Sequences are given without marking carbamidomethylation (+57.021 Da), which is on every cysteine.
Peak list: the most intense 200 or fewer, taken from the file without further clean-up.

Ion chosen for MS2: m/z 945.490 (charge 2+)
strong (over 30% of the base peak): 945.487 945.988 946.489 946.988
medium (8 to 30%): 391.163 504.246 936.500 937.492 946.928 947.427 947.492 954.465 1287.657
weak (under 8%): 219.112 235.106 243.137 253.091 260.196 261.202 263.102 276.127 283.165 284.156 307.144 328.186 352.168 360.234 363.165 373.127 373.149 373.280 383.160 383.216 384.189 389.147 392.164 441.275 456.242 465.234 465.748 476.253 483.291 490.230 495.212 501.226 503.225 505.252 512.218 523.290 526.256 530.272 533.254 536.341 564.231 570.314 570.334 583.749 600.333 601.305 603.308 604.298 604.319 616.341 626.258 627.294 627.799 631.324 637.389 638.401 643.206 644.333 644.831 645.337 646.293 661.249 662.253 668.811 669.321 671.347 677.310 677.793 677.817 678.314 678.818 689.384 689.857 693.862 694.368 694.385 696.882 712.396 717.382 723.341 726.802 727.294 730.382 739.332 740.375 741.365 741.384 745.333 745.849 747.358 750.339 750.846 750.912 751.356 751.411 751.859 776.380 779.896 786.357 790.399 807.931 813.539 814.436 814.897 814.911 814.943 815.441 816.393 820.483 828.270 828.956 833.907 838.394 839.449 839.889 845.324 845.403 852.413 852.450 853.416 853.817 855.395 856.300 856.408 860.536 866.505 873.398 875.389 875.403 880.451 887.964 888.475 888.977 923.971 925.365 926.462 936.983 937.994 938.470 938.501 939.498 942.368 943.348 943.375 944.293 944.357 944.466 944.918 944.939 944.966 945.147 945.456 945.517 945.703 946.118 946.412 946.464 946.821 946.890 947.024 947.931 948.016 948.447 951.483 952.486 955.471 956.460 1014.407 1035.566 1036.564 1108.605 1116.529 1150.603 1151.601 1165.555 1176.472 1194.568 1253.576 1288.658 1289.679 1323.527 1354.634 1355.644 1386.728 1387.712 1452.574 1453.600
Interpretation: DFQIVHDVPSDTYILK
Reliability: 0.99
Mods: none | Molecular formula: C87H132N20O27 | Calculated mass: 1888.9571 Da | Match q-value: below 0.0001 | Neutral mass: 1888.965 Da | Order not shown by the fragments: S10-D11, L15-K16
Fragment matches: 945.988 prec²⁺ 13C | 945.487 prec²⁺ | 936.500 y8 | 954.465 b8 | 391.163 b3 | 504.246 b4 | 1287.657 y11 | 1288.658 y11 13C | 637.389 y5 | 855.395 b7 | 677.817 b12²⁺ | 740.375 b6 | 1035.566 y9 | 1253.576 b11 | 955.471 b8 13C | 603.308 b5 | 644.333 y11²⁺ | 814.943 y14²⁺ 13C | 814.436 y14²⁺ | 476.253 a4 | 260.196 y2 | 505.252 b4 13C | 392.164 b3 13C | 936.983 prec-NH3²⁺ | 536.341 y4 | 887.964 y15²⁺ | 1150.603 y10 | 253.091 int HD | 627.294 b11²⁺ | 645.337 y11²⁺ 13C2 | 741.384 b6 13C | 750.846 b13-NH3²⁺ | 1354.634 b12 | 750.339 b13-H2O²⁺ | 815.441 y14²⁺ 13C2 | 373.280 y3 | 644.831 y11²⁺ 13C | 564.231 int PSDTY | 627.799 b11²⁺ 13C | 678.818 b12²⁺ 13C2 | 839.449 y7 | 723.341 b6-NH3 | 677.310 int PSDTYI | 668.811 b12-H2O²⁺ | 1036.564 y9 13C | 1386.728 y12 | 363.165 a3 | 693.862 y12²⁺ | 1355.644 b12 13C | 526.256 b9²⁺ | 373.149 b3-H2O | 678.314 b12²⁺ 13C | 235.106 a2 | 263.102 b2

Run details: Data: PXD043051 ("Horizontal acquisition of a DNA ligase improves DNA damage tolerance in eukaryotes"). In terms of species, the sample is from Adineta vaga. Recorded for this sample: material: whole animal soluble protein extract. The enzyme used for digestion was trypsin. These spectra were measured on timsTOF Pro.